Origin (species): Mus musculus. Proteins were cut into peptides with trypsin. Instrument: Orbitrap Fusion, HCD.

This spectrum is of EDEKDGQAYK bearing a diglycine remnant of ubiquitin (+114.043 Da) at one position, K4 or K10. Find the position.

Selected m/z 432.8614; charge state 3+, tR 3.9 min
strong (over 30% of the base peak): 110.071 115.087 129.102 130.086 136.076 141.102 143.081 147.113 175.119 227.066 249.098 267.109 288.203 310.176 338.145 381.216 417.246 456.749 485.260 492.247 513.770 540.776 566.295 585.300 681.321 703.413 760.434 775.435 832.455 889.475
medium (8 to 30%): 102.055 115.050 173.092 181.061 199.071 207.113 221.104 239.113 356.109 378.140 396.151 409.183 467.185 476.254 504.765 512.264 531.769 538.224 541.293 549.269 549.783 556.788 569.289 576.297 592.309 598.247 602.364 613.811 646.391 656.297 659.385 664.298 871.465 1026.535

ion(s): y1 at 147.113, y2 at 310.176 and y3 at 381.216 | fits: K4 | does not fit: K10. The location is K4: EDEK(gg)DGQAYK.

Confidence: almost certain, 99%
Fragment assignments: [(147.113, "y1 +K"), (310.176, "y2 +Y"), (381.216, "y3 +A"), (566.295, "y5 +GQ"), (681.321, "y6 +D"), (129.102, "y1-H2O"), (130.086, "y1-NH3"), (492.247, "y4-NH3"), (549.269, "y5-NH3"), (664.298, "y6-NH3"), (227.066, "b2-H2O"), (356.109, "b3-H2O"), (598.247, "b4-H2O"), (102.055, "a1"), (136.076, "imm(Y)")]